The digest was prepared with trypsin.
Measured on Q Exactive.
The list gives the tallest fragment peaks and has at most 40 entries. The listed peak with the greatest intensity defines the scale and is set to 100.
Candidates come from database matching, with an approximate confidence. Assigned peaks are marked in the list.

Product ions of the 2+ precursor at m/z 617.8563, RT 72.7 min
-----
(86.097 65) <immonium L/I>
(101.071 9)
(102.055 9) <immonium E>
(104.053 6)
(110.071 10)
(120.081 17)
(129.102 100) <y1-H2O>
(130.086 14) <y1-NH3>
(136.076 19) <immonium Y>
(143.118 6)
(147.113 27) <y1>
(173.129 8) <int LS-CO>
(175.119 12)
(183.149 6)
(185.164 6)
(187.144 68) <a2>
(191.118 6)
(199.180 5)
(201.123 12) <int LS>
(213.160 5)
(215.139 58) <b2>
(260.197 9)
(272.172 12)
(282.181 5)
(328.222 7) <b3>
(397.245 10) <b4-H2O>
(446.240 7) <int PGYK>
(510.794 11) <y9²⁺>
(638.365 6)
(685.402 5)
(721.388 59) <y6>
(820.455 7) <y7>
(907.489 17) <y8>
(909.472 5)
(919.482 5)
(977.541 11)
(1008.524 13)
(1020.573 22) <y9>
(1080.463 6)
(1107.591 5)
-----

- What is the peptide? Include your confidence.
  1) TLLSVPGYKEK (99%)

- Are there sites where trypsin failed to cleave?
  The peptide has 1, after K9.

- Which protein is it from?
  Valine--tRNA ligase (VARS1, P26640, Homo sapiens), residues 499 to 509.